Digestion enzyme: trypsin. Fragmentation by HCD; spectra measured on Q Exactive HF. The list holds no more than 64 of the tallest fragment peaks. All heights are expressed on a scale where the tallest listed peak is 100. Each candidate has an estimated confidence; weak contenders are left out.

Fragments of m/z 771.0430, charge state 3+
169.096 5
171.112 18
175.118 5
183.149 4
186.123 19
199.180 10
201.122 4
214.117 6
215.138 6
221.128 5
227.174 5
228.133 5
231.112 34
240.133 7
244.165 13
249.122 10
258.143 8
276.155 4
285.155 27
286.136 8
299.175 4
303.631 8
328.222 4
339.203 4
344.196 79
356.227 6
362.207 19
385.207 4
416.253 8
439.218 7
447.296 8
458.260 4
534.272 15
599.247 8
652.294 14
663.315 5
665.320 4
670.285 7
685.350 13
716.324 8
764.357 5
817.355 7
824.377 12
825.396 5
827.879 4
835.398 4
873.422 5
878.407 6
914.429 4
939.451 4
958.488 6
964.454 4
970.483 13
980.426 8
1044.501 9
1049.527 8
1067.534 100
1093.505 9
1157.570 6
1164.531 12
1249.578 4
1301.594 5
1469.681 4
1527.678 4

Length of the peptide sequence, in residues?
A total of 22 residues.

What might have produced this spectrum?
* GLNVTATGAGPAHALYFAC(cam)YEK - 99%

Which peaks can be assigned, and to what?
171.112: b2; 258.143: y2-H2O; 276.155: y2; 285.155: b3; 439.218: y3; 599.247: y4; 670.285: y5; 817.355: y6; 825.396: b10-NH3; 827.879: y15²⁺; 878.407: y16²⁺; 964.454: y18²⁺; 980.426: y7; 1093.505: y8; 1164.531: y9; 1301.594: y10; 1469.681: y12

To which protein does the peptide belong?
Mitoferrin-2 (SLC25A28, Q96A46, Homo sapiens), residues 133 to 154.

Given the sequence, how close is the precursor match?
The expected m/z is 771.0440, making the error -1.4 ppm.

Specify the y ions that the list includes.
y2, y3, y4, y5, y6, y7, y8, y9, y10, y12, y15, y16 and y18.